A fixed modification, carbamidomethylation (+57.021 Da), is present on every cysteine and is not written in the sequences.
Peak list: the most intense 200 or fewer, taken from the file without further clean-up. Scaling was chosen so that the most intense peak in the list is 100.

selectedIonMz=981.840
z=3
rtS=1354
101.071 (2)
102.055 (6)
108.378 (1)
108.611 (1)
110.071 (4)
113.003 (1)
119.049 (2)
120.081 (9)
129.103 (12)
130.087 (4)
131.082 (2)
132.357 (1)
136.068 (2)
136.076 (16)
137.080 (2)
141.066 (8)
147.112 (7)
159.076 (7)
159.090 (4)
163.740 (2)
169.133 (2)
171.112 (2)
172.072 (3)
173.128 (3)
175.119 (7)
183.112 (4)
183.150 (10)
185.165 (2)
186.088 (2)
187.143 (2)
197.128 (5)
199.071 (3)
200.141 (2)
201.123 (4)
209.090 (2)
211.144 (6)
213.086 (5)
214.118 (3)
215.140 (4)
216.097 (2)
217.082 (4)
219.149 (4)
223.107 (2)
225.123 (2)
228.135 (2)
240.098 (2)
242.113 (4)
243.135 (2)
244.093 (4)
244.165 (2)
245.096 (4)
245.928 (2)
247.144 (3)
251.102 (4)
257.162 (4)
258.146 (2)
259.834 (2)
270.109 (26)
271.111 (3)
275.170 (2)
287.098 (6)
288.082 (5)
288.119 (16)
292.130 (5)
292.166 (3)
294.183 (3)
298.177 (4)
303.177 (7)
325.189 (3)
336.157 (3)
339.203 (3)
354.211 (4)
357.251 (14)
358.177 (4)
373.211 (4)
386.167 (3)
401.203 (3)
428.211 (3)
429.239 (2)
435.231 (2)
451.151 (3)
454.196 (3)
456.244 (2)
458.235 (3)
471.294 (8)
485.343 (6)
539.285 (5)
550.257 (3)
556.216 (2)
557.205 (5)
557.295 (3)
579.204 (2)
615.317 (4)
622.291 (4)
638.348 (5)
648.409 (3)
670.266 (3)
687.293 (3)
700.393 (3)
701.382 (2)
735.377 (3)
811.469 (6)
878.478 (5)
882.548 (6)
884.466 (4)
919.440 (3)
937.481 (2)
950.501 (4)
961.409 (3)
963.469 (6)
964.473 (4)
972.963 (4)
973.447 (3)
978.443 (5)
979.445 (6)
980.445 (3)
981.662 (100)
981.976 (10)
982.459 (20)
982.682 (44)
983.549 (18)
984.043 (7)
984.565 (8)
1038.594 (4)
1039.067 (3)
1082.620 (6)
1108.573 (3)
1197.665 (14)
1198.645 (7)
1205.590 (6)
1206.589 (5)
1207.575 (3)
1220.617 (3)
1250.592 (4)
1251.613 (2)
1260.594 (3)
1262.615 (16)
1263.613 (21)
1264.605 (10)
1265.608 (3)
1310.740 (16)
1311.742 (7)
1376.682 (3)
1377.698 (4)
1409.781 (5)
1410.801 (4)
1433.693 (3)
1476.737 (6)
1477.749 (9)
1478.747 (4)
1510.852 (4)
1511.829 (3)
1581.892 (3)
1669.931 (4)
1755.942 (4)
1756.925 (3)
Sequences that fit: {"ASEINGDYQPISSATVIDVTAYYKPIK": "99%"}
Mods: none
Elemental formula: C133H207N31O44
Explained intensity: 29%
Bond coverage: 17 of 26
Protein match: Heme transport protein HutA (VC_A0576, Q9KM13)
Measured neutral mass: 2942.498 Da
Order not shown by the fragments: A1-S2, N5-D7, Y8-I11, T20-A21, P25-I26
Peak assignments: y1 147.112, y3 357.251, y4 485.343, y5 648.409, y6 811.469, y8 983.549, y9 1082.620, y10 1197.665, y11 1310.740, y12 1409.781, y13 1510.852, y14 1581.892, y16 1755.942, y16 2+ 878.478, b2 159.076, b3 288.119, b4 401.203, b7 687.293, y1-H2O 129.103, y1-NH3 130.087, y19-NH3 2+ 1039.067, b2-H2O 141.066, b3-H2O 270.109, b7-NH3 670.266, a2 131.082, int NGD 287.098, int PIS 298.177, int TAY 336.157, int QPI 339.203, int PISSA 456.244, int PISSAT 557.295, Imm-Q 101.071, Imm-E 102.055, Imm-Y 136.076, Imm-Y isotope 137.080, b3-H2O isotope 271.111, y11 isotope 1311.742

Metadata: Derived from Vibrio cholerae O1 biovar El Tor str. N16961. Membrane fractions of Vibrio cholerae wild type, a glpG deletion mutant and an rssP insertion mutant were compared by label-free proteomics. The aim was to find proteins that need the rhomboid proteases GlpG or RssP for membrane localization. The sample: strain: N16961; material: membrane fraction; fraction: gel band 10. Digested with trypsin. For these measurements the instrument was Orbitrap Fusion Lumos.